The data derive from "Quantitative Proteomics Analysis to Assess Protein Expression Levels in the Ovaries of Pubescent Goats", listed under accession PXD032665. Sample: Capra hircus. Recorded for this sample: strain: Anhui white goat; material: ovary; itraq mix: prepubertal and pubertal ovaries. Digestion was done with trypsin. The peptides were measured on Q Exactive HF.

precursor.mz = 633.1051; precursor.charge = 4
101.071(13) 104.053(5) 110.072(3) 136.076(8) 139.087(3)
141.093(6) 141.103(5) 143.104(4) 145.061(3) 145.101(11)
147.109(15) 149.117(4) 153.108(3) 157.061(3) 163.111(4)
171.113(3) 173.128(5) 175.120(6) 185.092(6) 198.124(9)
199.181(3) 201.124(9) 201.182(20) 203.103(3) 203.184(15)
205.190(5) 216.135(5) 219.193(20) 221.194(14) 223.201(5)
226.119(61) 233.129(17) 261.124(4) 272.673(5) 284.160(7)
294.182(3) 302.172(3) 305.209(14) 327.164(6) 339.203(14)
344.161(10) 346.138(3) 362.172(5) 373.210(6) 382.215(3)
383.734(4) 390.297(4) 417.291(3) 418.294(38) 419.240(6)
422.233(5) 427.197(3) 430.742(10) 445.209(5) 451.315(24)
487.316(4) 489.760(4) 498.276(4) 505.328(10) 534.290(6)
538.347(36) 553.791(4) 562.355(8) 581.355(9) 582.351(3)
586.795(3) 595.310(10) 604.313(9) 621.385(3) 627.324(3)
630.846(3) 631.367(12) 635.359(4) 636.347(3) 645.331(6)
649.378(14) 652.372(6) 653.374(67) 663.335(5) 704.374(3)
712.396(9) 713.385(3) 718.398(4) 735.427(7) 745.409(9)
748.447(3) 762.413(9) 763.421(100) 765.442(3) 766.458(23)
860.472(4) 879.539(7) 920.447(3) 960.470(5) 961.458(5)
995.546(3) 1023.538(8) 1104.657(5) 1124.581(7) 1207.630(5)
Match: [iTRAQ8plex]-LSGSNPYTTVTPQIIN[Deamidated]SK[iTRAQ8plex]
Assignment confidence: 0.99
Modifications: an iTRAQ 8-plex tag on the N-terminus, deamidation on N16 and an iTRAQ 8-plex tag on K18; Molecular formula: C98[13C]14H185N27[15N]2O36; Monoisotopic mass: 2528.3947 Da; Share of listed intensity explained: 65%; Cleavages seen: 14 of 17; Order taken from the database: T9-T11, P12-Q13
Peak assignments: imm(Q) (101.07), imm(Y) (136.08), int(SG) (145.06), int(TV-CO) (173.13), int(TT-H2O) (185.09), int(PQ-CO) (198.12), int(TV) (201.12), int(TT) (203.10), int(PQ) (226.12), int(PY-CO) (233.13), int(PY) (261.12), int(TTV-H2O) (284.16), int(TTV) (302.17), tag ion (305.21), int(TPQ) (327.16), int(PQI) (339.20), int(PYT-H2O) (344.16), int(PYT) (362.17), y4^2 (383.73), a1 (390.30), b1 (418.29), y1 (451.32), b2-H2O (487.32), b2 (505.33), y2 (538.35), b3 (562.36), a4 (621.39), b4-H2O (631.37), y3-H2O (635.36), y3-NH3 (636.35), b4 (649.38), y3 (653.37), int(PYTTVT) (663.34), a5 (735.43), b5-H2O (745.41), y4-H2O (748.45), b5 (763.42), y4 (766.46), b6 (860.47), y5 (879.54), a7 (995.55), b7 (1023.54), y7 (1104.66), b8 (1124.58), b9-H2O (1207.63)